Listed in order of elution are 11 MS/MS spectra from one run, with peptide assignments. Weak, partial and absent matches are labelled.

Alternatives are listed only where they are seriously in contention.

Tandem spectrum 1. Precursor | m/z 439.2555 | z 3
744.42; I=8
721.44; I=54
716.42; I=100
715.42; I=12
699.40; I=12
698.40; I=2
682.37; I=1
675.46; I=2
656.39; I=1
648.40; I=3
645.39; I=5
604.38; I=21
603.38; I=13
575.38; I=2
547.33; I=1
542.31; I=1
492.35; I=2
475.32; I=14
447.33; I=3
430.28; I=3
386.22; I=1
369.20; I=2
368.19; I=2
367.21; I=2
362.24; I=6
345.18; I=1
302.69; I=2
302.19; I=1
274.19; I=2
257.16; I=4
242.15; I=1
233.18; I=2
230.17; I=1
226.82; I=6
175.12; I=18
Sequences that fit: unknown

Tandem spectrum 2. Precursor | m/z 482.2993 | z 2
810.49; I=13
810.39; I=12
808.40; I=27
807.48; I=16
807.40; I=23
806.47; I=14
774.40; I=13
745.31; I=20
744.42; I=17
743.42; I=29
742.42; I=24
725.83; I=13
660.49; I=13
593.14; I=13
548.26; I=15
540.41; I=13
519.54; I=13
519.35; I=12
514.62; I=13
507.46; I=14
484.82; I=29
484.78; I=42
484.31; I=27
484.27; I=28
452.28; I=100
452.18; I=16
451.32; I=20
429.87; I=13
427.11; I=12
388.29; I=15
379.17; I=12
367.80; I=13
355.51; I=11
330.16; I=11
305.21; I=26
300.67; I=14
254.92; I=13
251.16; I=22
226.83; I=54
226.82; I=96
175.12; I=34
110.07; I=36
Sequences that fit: no peptide assigned

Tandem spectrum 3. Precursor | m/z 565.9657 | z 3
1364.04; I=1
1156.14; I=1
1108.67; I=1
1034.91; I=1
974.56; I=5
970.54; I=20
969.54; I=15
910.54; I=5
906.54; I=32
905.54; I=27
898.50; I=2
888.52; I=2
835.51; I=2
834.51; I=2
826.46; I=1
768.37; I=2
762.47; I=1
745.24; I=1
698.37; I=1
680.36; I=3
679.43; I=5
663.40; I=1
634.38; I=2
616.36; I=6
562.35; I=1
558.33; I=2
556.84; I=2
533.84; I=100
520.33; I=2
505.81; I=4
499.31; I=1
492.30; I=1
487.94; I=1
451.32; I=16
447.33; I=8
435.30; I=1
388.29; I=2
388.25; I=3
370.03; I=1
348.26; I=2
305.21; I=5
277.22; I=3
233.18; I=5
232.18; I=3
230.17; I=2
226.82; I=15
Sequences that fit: none found

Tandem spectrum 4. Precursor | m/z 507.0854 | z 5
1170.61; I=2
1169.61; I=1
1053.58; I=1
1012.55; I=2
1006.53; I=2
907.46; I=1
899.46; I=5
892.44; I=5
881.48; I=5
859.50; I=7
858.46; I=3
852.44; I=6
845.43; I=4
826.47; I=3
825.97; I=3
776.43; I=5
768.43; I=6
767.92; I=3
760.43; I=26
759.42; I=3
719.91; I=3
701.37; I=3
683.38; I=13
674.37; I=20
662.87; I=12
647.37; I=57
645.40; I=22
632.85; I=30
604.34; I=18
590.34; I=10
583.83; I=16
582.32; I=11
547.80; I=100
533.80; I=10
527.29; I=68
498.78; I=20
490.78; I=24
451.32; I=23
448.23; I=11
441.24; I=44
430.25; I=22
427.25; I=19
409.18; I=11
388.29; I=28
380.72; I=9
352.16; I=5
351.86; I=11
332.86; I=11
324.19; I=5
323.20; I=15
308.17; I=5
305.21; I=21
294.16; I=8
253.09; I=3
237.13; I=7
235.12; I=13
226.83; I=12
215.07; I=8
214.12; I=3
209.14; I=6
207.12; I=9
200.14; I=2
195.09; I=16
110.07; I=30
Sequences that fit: unidentified

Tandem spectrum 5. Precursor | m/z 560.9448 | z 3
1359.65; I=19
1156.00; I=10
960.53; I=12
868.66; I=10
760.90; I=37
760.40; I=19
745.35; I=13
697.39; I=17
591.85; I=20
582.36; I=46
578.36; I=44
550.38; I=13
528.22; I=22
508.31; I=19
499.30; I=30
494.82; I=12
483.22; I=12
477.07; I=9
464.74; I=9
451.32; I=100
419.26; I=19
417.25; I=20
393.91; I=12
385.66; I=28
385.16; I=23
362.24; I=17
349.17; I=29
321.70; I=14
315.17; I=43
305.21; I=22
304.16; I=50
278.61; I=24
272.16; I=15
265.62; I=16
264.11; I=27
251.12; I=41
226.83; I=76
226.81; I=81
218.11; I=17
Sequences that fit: no confident match

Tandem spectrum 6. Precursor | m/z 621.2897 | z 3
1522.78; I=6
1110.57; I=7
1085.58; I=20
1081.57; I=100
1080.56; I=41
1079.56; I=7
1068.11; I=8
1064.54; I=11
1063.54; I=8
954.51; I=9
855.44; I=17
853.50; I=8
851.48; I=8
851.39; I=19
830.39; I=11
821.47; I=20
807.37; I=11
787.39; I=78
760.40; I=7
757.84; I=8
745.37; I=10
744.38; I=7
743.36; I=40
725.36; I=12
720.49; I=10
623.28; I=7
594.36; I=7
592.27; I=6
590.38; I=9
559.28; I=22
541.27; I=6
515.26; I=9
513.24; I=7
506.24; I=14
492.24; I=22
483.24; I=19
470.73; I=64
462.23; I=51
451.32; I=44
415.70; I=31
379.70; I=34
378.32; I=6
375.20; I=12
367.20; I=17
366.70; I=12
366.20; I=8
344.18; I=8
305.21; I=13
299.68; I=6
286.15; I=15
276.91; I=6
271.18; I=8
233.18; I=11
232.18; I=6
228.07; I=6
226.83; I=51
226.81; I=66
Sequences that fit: unassigned

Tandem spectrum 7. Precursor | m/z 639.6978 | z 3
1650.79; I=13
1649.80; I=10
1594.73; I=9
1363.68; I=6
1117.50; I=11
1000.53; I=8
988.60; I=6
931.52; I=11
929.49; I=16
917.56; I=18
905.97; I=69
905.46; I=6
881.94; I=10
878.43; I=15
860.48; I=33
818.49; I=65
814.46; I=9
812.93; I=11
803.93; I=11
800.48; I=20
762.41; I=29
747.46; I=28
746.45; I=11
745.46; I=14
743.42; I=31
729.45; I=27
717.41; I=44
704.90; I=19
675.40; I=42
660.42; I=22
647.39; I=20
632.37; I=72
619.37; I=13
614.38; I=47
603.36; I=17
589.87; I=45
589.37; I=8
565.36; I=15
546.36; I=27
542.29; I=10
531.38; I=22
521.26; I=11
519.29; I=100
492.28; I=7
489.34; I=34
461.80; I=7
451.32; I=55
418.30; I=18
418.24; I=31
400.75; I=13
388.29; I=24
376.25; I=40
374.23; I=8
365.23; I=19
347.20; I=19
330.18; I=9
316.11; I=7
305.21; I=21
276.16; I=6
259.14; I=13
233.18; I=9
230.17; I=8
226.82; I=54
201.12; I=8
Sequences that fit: unassigned

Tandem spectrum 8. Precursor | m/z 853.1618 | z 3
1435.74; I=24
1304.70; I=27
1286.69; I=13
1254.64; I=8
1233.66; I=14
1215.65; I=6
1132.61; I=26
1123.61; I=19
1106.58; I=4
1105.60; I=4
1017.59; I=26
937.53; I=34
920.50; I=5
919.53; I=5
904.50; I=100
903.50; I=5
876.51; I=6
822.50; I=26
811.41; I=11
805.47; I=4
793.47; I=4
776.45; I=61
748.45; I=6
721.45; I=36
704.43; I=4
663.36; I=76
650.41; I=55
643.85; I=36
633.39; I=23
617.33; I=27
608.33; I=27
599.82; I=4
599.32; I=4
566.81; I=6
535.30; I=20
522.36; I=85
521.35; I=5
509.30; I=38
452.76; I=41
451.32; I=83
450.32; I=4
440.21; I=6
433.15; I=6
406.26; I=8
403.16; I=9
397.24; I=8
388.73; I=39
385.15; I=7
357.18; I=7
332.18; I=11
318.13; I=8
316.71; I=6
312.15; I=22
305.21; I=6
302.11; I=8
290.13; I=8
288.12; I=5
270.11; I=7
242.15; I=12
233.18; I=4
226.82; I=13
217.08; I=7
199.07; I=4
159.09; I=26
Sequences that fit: unassigned
Part of the spectrum fits: [TMTpro]-TEQLQLDTAMWDTAQAK[TMTpro], charge 3, m/z 853.45; its peaks: 451.32 is y1 | 522.36 is y2 | 535.30 is b2 | 650.41 is y3 | 663.36 is b3 | 721.45 is y4 | 776.45 is b4 | 822.50 is y5 | 904.50 is b5 | 937.53 is y6 | 1017.59 is b6 | 1123.61 is y7 | 1132.61 is b7 | 1233.66 is b8 | 1254.64 is y8 | 1304.70 is b9 | 1435.74 is b10

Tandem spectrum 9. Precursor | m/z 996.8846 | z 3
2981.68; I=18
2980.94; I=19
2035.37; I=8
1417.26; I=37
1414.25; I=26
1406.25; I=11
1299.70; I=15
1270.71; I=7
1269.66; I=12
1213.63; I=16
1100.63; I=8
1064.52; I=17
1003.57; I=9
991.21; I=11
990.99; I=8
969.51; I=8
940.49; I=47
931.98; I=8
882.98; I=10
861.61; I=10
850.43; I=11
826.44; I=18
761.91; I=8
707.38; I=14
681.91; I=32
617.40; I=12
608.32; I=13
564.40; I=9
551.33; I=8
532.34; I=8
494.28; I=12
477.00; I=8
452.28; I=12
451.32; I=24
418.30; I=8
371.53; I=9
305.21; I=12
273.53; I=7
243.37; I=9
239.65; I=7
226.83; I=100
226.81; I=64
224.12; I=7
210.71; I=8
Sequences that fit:
#1 [TMTpro]-STDVFEATLVGSDERTDIALIK[TMTpro]: 0.90
PTMs: a TMTpro tag on the N-terminus and a TMTpro tag on K22
What each peak is: 305.21 is tag ion | 451.32 is y1 | 564.40 is y2 | 608.32 is b3 | 617.40 is y8++ | 681.91 is y9++ | 707.38 is b4 | 861.61 is y5 | 991.21 is prec-NH3+++ | 1003.57 is y16++ | 1064.52 is b17++ | 1269.66 is b21++

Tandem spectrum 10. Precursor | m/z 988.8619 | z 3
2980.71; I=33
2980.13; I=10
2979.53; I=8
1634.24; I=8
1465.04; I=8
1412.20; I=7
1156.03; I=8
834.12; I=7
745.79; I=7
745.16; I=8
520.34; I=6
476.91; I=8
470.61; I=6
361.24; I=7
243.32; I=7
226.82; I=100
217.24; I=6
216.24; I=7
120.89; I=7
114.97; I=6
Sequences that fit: no confident match

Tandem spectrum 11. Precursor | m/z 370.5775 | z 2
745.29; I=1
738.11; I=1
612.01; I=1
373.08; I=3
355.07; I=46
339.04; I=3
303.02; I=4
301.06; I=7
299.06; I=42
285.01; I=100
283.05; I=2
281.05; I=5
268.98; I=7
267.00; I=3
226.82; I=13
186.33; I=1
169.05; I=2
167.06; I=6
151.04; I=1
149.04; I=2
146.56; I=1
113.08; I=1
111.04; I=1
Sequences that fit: unassigned

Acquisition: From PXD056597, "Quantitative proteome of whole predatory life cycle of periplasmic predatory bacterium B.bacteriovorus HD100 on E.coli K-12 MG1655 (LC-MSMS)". The sample originates from Bdellovibrio bacteriovorus HD100. Conditions of this sample: strain: HD100 and K-12 MG1655; material: cell pellet; genotype: wild type; medium: Ca/HEPES buffer. Protease for the digest: trypsin. Analysis was carried out on Orbitrap Fusion Lumos.